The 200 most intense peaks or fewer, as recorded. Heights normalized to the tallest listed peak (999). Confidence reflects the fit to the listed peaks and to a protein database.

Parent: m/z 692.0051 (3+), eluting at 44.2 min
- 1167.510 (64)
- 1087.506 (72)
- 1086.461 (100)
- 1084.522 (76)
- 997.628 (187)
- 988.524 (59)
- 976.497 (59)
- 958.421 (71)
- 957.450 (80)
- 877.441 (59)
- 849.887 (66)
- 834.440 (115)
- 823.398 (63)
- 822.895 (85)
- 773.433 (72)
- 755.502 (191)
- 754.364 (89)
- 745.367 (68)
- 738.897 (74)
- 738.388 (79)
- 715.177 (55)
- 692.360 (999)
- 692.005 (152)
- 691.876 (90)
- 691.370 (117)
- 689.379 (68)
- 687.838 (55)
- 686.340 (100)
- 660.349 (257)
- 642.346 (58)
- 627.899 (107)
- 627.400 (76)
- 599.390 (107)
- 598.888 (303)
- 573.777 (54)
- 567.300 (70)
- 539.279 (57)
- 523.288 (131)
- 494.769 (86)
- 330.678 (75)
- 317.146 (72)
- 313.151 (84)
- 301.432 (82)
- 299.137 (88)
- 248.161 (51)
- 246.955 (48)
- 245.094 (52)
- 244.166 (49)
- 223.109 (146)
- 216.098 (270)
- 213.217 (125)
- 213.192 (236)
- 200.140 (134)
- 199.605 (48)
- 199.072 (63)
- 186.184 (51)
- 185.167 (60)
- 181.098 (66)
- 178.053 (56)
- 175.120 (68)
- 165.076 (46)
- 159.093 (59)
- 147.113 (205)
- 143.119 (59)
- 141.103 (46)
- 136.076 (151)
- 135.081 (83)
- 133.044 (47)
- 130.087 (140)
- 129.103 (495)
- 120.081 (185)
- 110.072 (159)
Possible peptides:
- SQTLHFDGAESQIHAGFTK (high, 99%)
Modified residues: none
Theoretical neutral mass: 2072.9916 Da
Intensity explained: 35%
Backbone bonds with an ion: 11 of 18
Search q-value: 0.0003
Species: Danio rerio
Specificity: one end was not made by the enzyme
Order taken from the database: S1-Q2, F6-A9, S11-Q12, A15-F17
Matched peaks: 147.113 -> y1, 248.161 -> y2, 523.288 -> y5, 660.349 -> y6, 330.678 -> y6++, 773.433 -> y7, 988.524 -> y9, 494.769 -> y9++, 754.364 -> y14++, 822.895 -> y15++, 216.098 -> b2, 317.146 -> b3, 957.450 -> b9, 129.103 -> y1-H2O, 130.087 -> y1-NH3, 199.072 -> b2-NH3, 299.137 -> b3-H2O, 692.005 -> parent+++, 110.072 -> Imm-H, 120.081 -> Imm-F, 823.398 -> y15++ isotope

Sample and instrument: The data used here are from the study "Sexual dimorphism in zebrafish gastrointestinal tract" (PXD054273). Species: Danio rerio. Sample conditions: material: gastrointestinal tract. Proteolysis was carried out with trypsin. The mass spectrometer used was Q Exactive HF, with HCD as the fragmentation method.